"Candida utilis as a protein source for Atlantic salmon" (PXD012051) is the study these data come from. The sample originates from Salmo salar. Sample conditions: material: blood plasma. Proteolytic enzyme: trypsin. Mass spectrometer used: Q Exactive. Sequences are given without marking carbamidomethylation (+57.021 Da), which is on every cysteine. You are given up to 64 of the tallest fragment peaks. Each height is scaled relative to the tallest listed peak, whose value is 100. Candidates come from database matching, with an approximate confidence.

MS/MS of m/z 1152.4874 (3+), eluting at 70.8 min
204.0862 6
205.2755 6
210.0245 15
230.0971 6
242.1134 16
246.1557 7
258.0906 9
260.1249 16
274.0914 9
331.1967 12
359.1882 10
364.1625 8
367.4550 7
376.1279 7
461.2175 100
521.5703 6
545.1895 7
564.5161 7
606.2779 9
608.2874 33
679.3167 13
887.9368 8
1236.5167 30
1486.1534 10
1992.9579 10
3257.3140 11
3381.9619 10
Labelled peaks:
mz,ion
364.1625,y3+ +CGK
461.2175,y4+ +P
608.2874,y5+ +F
679.3167,y6+ +A
260.1249,b3+ +TTG
359.1882,b4+ +V
242.1134,b3-H2O+
331.1967,a4+
230.0971,internal-PC-CO
258.0906,internal-PC
376.1279,internal-QCS
Candidates:
1. TTGVQCSCAEGYQLDEDGKTCSETVAFPCGK: low